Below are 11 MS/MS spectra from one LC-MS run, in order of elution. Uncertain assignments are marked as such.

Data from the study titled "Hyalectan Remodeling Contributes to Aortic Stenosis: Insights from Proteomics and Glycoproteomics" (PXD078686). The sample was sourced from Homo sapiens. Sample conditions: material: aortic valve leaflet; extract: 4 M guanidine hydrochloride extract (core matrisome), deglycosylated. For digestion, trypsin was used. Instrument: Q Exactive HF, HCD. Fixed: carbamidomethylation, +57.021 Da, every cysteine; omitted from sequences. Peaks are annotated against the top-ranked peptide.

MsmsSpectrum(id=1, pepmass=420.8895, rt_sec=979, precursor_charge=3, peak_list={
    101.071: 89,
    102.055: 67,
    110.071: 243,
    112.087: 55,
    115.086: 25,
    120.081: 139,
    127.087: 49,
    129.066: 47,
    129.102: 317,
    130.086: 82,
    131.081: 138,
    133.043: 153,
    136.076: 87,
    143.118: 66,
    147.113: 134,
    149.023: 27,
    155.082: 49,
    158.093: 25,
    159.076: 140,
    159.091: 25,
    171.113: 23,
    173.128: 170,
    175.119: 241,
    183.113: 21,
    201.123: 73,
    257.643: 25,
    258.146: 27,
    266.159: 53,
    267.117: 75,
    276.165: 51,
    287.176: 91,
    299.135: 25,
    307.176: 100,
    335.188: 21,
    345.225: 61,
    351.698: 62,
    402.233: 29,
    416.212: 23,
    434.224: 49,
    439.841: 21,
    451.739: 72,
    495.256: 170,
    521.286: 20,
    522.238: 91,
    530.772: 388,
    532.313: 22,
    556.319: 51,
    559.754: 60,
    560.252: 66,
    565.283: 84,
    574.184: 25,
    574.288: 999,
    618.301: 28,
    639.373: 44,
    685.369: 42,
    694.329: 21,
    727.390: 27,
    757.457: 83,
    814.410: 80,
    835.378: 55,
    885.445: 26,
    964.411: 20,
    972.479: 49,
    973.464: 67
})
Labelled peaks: 574.29 -> y10++, 530.77 -> y9++, 175.12 -> y1, 495.26 -> y8++, 173.13 -> a2, 159.08 -> int. SA, 131.08 -> int. SA-CO, 287.18 -> y4++, 565.28 -> y10-H2O++, 814.41 -> y6-NH3, 201.12 -> b2, 451.74 -> y7++, 102.06 -> immonium E, 351.70 -> y5++, 112.09 -> immonium R-NH3, 556.32 -> y4-NH3, 972.48 -> y8-NH3, 685.37 -> y5-NH3, 885.45 -> y7-NH3, 158.09 -> y1-NH3, 183.11 -> b2-H2O
Proposed sequence: ISASAEELRQ(deam)R
Match confidence: 98%
Not ruled out: none in contention
PTMs: deamidation on Q10
Precursor error: -0.2 ppm
Explained intensity: 53%
Protein match: Apolipoprotein A-IV (APOA4, P06727)
Location: 256-266
Species: Homo sapiens
Residues the ladder does not order: A5-E6, L8-Q10

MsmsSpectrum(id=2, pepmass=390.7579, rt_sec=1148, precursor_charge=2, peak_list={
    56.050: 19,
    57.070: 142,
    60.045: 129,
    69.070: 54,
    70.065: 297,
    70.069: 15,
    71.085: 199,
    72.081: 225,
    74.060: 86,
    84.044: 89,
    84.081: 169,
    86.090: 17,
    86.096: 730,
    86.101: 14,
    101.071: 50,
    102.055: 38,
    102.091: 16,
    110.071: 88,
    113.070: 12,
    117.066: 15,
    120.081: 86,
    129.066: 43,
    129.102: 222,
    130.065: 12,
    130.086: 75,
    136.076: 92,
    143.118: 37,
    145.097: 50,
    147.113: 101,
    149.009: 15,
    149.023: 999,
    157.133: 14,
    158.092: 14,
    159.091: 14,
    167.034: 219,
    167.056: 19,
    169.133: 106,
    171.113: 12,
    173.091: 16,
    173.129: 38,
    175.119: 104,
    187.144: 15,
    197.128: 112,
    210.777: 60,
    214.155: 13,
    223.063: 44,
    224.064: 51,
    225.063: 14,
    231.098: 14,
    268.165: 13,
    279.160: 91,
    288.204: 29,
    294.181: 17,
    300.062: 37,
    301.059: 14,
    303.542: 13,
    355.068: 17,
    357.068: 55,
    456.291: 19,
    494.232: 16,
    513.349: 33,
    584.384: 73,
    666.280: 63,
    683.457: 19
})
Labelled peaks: 86.10 -> immonium L/I, 70.07 -> immonium P, 84.08 -> immonium K-NH3, 197.13 -> b2, 169.13 -> a2, 175.12 -> y1, 84.04 -> b1, 584.38 -> y5, 288.20 -> y2, 56.05 -> a1, 294.18 -> b3, 158.09 -> y1-NH3
Proposed sequence: (+26)-GLPAKLR
Match confidence: 25%
Not ruled out: none in contention

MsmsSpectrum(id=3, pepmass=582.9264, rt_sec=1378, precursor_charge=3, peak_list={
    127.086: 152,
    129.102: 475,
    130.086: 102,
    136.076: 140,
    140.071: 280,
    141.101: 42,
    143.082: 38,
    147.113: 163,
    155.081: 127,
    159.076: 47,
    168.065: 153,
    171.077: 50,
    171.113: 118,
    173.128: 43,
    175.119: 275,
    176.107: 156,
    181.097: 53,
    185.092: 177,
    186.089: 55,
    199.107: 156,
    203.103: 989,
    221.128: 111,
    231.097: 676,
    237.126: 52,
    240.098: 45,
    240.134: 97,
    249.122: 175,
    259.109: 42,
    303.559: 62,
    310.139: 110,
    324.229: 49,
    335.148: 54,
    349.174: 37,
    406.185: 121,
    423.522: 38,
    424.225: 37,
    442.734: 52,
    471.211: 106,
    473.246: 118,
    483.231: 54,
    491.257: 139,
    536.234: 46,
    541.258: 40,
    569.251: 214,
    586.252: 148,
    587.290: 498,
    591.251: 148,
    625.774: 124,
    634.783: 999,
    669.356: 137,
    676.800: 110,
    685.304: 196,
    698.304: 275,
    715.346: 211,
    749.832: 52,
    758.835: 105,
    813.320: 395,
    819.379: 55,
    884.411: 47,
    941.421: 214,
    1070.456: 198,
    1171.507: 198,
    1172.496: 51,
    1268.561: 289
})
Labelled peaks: 634.78 -> y10++, 203.10 -> a2, 231.10 -> b2, 813.32 -> y6, 1268.56 -> y10, 175.12 -> y1, 941.42 -> y7, 569.25 -> y4, 1070.46 -> y8, 1171.51 -> y9, 685.30 -> y11++, 249.12 -> int. FT, 199.11 -> int. TP, 586.25 -> y9++, 136.08 -> immonium Y, 625.77 -> y10-H2O++, 406.19 -> y3, 171.11 -> int. TP-CO, 221.13 -> int. FT-CO, 676.80 -> y11-NH3++, 471.21 -> y7++, 758.84 -> y12++, 335.15 -> y2, 181.10 -> int. TP-H2O, 749.83 -> y12-H2O++, 536.23 -> int. KDEY
Proposed sequence: TEFTPTEKDEYACR
Match confidence: 99%
Not ruled out: none in contention
PTMs: only the fixed ones
Precursor error: +0.4 ppm
Explained intensity: 58%
Protein match: Beta-2-microglobulin (B2M, P61769)
Location: 88-101
Species: Homo sapiens
Termini: one end was not made by the enzyme
Residues the ladder does not order: T1-E2, D9-E10

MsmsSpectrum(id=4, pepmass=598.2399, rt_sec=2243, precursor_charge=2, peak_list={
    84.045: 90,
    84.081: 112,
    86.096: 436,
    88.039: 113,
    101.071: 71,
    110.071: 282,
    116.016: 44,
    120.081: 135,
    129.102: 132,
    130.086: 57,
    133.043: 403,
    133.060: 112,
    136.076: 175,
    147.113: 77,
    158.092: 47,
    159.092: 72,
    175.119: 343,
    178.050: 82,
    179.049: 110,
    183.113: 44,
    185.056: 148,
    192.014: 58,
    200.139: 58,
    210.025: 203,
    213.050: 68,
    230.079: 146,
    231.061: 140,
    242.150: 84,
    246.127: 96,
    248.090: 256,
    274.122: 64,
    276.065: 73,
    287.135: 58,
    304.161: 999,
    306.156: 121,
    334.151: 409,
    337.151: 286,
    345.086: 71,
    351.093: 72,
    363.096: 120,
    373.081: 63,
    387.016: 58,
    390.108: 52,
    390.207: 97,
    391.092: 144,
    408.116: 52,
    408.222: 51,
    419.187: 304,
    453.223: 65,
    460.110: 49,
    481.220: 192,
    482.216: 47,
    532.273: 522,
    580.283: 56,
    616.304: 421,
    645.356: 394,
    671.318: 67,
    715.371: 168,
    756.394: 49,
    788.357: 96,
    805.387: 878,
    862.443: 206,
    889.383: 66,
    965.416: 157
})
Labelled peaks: 304.16 -> y2, 805.39 -> y6, 532.27 -> y4, 86.10 -> immonium L/I, 133.04 -> immonium C(cam), 645.36 -> y5, 175.12 -> y1, 419.19 -> y3, 965.42 -> y7, 391.09 -> b3, 231.06 -> b2, 363.10 -> a3, 88.04 -> a1, 246.13 -> int. CI-CO, 788.36 -> y6-NH3, 84.05 -> immonium E-H2O, 276.07 -> int. N(deam)C, 213.05 -> b2-H2O, 274.12 -> int. CI, 373.08 -> b3-H2O, 287.14 -> y2-NH3, 158.09 -> y1-NH3
Proposed sequence: DN(deam)CCILDER
Match confidence: 98%
Not ruled out: none in contention
PTMs: deamidation on N2
Precursor error: +0.6 ppm
Explained intensity: 52%
Protein match: Fibrinogen gamma chain (FGG, P02679)
Location: 32-40
Species: Homo sapiens
Residues the ladder does not order: D1-N2

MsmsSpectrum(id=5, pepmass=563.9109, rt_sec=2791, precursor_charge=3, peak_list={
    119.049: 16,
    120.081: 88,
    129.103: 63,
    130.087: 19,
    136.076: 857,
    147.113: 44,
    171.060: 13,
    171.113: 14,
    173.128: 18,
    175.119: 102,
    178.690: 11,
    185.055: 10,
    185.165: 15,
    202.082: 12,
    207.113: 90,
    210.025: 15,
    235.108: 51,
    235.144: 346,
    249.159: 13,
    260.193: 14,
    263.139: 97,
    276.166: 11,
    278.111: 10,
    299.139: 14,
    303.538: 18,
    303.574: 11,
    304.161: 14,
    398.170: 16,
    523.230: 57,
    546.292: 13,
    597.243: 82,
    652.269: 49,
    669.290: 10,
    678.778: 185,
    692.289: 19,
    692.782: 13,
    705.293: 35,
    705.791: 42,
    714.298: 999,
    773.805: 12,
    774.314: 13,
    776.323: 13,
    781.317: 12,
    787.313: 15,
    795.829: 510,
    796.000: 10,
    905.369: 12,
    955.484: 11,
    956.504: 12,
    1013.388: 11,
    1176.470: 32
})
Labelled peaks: 714.30 -> y11++, 136.08 -> immonium Y, 795.83 -> y12++, 235.14 -> a2, 678.78 -> y10++, 175.12 -> y1, 263.14 -> b2, 207.11 -> int. YA-CO, 597.24 -> y9++, 523.23 -> y4, 235.11 -> int. YA, 652.27 -> y5, 705.79 -> y11-H2O++ iso1, 705.29 -> y11-H2O++, 1176.47 -> y9-NH3, 398.17 -> int. YAY, 787.31 -> y12-NH3++, 276.17 -> y2, 1013.39 -> y8-NH3, 278.11 -> int. YN
Proposed sequence: VYAYYNLEESCTR plus a sodium ion in place of a proton (+21.982 Da), site not determined
Match confidence: 90%
Not ruled out: none in contention
Protein match: Complement C3 (C3, P01024)
Location: 1479-1491
Species: Homo sapiens

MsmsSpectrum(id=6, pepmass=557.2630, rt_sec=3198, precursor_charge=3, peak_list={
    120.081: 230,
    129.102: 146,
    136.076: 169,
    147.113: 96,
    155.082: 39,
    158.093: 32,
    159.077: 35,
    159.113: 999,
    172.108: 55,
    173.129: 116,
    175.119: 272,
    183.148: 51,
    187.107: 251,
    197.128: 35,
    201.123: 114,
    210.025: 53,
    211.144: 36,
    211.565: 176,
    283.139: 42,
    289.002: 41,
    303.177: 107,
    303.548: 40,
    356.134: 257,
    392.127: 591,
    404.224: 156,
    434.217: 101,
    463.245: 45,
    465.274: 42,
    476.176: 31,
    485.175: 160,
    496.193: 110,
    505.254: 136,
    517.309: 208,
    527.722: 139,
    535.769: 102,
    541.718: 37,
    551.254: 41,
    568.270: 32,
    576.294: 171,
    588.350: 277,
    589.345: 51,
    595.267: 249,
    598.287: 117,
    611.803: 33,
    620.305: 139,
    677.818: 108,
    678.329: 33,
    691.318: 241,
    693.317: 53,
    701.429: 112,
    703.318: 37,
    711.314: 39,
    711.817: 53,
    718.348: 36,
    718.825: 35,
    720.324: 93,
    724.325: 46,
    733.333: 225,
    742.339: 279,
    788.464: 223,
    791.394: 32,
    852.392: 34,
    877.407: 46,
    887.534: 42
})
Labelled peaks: 159.11 -> a2, 742.34 -> y13++, 588.35 -> y5, 175.12 -> y1, 187.11 -> b2, 733.33 -> y13-H2O++, 788.46 -> y7, 517.31 -> y4, 404.22 -> y3, 620.31 -> y11++, 173.13 -> int. SL-CO, 201.12 -> int. SL, 701.43 -> y6, 677.82 -> y12++, 303.18 -> y2, 887.53 -> y8, 551.25 -> precursor-H2O+++, 158.09 -> y1-NH3
Proposed sequence: SVEDAQDVSLALTQR with a calcium ion in place of two protons (+37.947 Da) (unlocalised)
Match confidence: 90%
Not ruled out: none in contention
Protein match: Collagen alpha-3(VI) chain (COL6A3, P12111)
Location: 1755-1769
Species: Homo sapiens

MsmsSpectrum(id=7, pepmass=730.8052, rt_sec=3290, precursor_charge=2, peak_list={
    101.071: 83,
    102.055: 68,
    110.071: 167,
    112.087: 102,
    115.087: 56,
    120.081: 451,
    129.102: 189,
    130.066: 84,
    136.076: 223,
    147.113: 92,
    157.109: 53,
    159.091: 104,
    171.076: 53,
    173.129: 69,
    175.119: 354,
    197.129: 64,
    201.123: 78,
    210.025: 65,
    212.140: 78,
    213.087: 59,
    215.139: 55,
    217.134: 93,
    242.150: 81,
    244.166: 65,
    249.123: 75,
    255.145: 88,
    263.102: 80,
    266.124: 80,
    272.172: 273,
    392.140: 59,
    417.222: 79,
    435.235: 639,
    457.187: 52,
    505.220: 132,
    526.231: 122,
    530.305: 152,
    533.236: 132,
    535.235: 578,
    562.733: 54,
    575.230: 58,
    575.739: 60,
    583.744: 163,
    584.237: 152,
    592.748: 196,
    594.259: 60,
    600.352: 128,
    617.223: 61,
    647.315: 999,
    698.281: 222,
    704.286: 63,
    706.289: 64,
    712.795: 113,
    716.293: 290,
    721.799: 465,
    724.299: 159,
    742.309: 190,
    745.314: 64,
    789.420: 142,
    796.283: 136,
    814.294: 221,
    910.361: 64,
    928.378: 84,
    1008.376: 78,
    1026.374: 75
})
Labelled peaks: 647.32 -> y5, 435.24 -> y3, 535.24 -> y9++, 721.80 -> precursor-H2O++, 120.08 -> immonium F, 175.12 -> y1, 272.17 -> y2, 136.08 -> immonium Y, 814.29 -> b7, 592.75 -> y10++, 583.74 -> y10-H2O++, 584.24 -> y10-NH3++, 796.28 -> b7-H2O, 533.24 -> y4-NH3, 526.23 -> y9-H2O++, 112.09 -> immonium R-NH3, 255.15 -> y2-NH3, 417.22 -> y3-H2O, 1026.37 -> b9, 249.12 -> a2, 102.06 -> immonium E, 213.09 -> int. PD, 157.11 -> y1-H2O, 457.19 -> y7++
Proposed sequence: FEDGVLDPDYPR + a calcium ion in place of two protons (+37.947 Da) (site open)
Match confidence: 90%
Not ruled out: none in contention
Protein match: Vitronectin (VTN, P04004)
Location: 230-241
Species: Homo sapiens

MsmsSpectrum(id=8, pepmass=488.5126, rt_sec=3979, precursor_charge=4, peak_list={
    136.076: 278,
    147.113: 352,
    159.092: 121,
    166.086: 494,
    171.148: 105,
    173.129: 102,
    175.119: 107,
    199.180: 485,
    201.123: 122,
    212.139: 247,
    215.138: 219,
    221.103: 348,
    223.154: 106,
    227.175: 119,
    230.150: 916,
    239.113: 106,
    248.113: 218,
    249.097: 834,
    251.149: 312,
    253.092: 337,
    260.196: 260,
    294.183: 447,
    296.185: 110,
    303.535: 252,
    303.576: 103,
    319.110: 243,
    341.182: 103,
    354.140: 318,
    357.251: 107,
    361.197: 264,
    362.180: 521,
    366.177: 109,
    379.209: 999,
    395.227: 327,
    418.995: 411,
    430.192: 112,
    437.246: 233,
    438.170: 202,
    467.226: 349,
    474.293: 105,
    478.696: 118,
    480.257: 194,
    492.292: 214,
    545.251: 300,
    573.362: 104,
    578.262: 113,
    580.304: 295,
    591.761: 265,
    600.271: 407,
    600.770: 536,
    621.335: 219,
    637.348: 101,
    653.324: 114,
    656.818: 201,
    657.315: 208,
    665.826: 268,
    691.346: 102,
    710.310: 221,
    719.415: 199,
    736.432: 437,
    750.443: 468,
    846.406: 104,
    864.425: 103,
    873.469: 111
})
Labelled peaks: 379.21 -> b3, 362.18 -> b3-NH3, 166.09 -> y1, 294.18 -> y2, 736.43 -> y6, 467.23 -> int. LTHD, 395.23 -> y3, 354.14 -> int. THD, 665.83 -> b11++, 361.20 -> b3-H2O, 437.25 -> y7++, 621.34 -> b5, 492.29 -> b4, 657.32 -> b11-NH3++, 656.82 -> b11-H2O++, 480.26 -> b8-H2O++, 873.47 -> y7, 366.18 -> int. HDI, 846.41 -> b7-H2O, 864.43 -> b7
Proposed sequence: LQHLENELTHDIITKF
Match confidence: 99%
Not ruled out: none in contention
PTMs: none
Precursor error: +0.1 ppm
Explained intensity: 36%
Protein match: Alpha-1-antitrypsin (SERPINA1, P01009)
Location: 284-299
Species: Homo sapiens
Termini: one end was not made by the enzyme
Residues the ladder does not order: L1-H3, N6-E7, L8-T9

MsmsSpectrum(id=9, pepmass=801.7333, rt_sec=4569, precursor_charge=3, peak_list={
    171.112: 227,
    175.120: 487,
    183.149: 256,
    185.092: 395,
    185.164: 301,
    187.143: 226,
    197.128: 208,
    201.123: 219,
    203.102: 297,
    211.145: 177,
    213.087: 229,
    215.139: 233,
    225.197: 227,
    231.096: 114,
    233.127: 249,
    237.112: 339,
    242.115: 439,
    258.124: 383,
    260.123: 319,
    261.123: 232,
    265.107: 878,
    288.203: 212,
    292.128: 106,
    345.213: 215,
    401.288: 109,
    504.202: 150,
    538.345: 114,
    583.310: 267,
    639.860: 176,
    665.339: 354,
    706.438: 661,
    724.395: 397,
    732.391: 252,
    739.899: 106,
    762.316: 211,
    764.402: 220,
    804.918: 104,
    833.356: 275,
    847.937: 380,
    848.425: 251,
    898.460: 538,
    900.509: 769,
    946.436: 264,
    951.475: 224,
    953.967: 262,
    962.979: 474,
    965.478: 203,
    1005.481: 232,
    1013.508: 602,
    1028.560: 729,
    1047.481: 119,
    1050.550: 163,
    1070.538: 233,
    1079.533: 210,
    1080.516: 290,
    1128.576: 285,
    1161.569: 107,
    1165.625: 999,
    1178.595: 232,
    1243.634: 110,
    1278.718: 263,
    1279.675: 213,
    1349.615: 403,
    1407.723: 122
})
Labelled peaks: 1165.63 -> y9, 900.51 -> y7, 1028.56 -> y8, 1013.51 -> y17++, 898.46 -> y15++, 175.12 -> y1, 962.98 -> y16++, 847.94 -> y14++, 583.31 -> y9++, 1278.72 -> y10, 953.97 -> y16-H2O++, 288.20 -> y2, 639.86 -> y10++, 538.35 -> y4, 401.29 -> y3, 739.90 -> y12++
Proposed sequence: FN(deam)LTETSEAEIHQSFQHLLR with an M+2 precursor
Match confidence: 90%
Not ruled out: none in contention
PTMs: deamidation on N2
Explained intensity: 34%
Protein match: Alpha-1-antichymotrypsin (SERPINA3, P01011)
Location: 105-124
Species: Homo sapiens
Residues the ladder does not order: F1-L3, S7-E8, A9-E10, S14-Q16

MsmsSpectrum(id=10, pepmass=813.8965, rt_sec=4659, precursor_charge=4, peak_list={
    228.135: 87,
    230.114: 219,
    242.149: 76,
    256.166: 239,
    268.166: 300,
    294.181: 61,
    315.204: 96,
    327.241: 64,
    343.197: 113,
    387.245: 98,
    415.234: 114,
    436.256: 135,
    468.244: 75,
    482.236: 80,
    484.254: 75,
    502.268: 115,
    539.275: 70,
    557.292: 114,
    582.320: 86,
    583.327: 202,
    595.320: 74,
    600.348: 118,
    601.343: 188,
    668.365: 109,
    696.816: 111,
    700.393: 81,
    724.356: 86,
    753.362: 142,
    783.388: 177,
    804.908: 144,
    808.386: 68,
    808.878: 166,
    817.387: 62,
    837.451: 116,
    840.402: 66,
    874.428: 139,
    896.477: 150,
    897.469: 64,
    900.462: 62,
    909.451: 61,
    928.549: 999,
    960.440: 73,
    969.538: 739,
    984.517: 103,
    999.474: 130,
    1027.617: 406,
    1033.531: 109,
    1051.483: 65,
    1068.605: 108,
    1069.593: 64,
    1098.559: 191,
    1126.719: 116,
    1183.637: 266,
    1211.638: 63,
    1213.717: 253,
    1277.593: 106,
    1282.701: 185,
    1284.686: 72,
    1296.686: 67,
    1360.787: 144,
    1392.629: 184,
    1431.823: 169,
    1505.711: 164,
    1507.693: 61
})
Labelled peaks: 256.17 -> b3, 783.39 -> y7, 896.48 -> y8, 999.47 -> b9, 668.37 -> y6, 468.24 -> y4, 294.18 -> y2
Proposed sequence: VGVVQYSHEGTFEAIQ(-nh3)LDDERIDSLSSFK
Match confidence: 20%
Not ruled out: VGVVQ(-nh3)YSHEGTFEAIQLDDERIDSLSSFK, 10%
Localization is not certain.

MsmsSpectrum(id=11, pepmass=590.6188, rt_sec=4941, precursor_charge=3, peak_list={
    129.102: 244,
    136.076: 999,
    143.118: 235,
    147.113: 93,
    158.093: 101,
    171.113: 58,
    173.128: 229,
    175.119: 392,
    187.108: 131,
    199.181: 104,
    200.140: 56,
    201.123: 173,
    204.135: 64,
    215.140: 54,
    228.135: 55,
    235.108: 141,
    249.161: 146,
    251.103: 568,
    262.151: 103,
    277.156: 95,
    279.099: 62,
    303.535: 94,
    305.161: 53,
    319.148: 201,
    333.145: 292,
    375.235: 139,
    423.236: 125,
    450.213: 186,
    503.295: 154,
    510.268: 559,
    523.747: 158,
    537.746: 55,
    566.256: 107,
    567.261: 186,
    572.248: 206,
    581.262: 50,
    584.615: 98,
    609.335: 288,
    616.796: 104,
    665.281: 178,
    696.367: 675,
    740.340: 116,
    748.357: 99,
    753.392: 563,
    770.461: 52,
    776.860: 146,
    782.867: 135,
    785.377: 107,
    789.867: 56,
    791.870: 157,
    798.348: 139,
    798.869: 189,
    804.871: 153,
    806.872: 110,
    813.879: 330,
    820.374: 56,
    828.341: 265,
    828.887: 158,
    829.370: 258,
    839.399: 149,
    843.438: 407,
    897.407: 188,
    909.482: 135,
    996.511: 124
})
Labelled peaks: 136.08 -> immonium Y, 696.37 -> y6, 510.27 -> y4, 843.44 -> y7, 175.12 -> y1, 609.34 -> y5, 828.34 -> b7, 173.13 -> a2, 665.28 -> b6, 201.12 -> b2, 828.89 -> y14++, 776.86 -> y13-NH3++, 235.11 -> int. FS, 187.11 -> int. SV, 423.24 -> y3, 785.38 -> y13++, 158.09 -> y1-NH3, 584.62 -> precursor-H2O+++, 820.37 -> y14-NH3++, 305.16 -> y2-NH3
Proposed sequence: ISLSPEYVFSVSTFR, carrying a calcium ion in place of two protons (+37.947 Da) at an undetermined site
Match confidence: 90%
Not ruled out: none in contention
Protein match: Collagen alpha-3(VI) chain (COL6A3, P12111)
Location: 1381-1395
Species: Homo sapiens